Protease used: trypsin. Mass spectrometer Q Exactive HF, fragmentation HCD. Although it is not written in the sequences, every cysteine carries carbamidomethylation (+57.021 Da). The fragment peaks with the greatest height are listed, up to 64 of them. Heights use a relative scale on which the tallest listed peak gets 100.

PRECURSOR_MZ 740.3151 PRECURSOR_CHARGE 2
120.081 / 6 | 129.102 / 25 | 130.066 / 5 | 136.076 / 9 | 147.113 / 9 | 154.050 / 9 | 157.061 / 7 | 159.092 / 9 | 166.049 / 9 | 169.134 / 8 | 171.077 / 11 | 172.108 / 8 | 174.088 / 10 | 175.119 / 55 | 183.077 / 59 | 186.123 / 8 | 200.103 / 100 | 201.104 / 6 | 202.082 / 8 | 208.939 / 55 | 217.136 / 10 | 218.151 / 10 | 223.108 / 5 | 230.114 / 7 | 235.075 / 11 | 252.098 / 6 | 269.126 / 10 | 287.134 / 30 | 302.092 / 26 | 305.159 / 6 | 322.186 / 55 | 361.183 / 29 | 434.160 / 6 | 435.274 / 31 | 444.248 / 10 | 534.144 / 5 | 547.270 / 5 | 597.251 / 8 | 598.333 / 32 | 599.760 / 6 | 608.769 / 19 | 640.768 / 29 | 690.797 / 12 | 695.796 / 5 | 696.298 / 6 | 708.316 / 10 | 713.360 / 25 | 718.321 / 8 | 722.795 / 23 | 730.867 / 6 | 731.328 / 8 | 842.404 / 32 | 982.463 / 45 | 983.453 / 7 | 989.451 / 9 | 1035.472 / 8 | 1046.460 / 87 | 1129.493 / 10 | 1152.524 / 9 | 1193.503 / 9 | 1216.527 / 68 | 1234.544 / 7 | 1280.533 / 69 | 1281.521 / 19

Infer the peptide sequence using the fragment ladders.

The precursor ion at m/z 740.3151 carries charge 2+, so its neutral mass is 1478.616 Da.

For the y series, read from the C-terminus and start from water plus a proton (19.018):
y1 175.119: +156.101 = R
y2 322.186: +147.067 = F
y3 435.274: +113.088 = L/I
y4 598.333: +163.059 = Y
y5 713.360: +115.027 = D
y6 842.404: +129.044 = E
y7 989.451: +147.047 = M(+15.99)
y8 1046.460: +57.009 = G
y9 1193.503: +147.043 = M(+15.99)
y10 1280.533: +87.030 = S
Step from the last y ion to MH+: 199.09 = possibly A + Q

Take a proton (1.007) as the start and read the b series from the N-terminus:
b2 200.103: +199.096 = possibly A + Q
b3 287.134: +87.031 = S

The steps fix [gap 199.096]SM(ox)GM(ox)EDYLFR, where a mass stands for residues that they leave open. L = Leu or Ile.

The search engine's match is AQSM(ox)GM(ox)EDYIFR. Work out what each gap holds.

199.096 = AQ (calculated 199.096)
Its calculated mass is 1478.617 Da, and the precursor gives 1478.616.

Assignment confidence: secure, 99%
Interpreted peaks: 200.103 (b2), 1046.460 (y8), 1280.533 (y10), 1216.527 (y10-CH4SO), 183.077 (b2-NH3), 175.119 (y1), 322.186 (y2), 982.463 (y8-CH4SO), 598.333 (y4), 842.404 (y6), 435.274 (y3), 287.134 (b3), 640.768 (y10²⁺), 713.360 (y5), 608.769 (y10-CH4SO²⁺), 235.075 (int(SM(ox))), 1129.493 (y9-CH4SO), 269.126 (b3-H2O), 708.316 (precursor-CH4SO²⁺), 989.451 (y7), 136.076 (Y immonium), 1193.503 (y9), 597.251 (y9²⁺), 172.108 (a2), 120.081 (F immonium), 305.159 (y2-NH3), 696.298 (y11-H2O²⁺ M+1), 201.104 (b2 M+1), 695.796 (y11-H2O²⁺)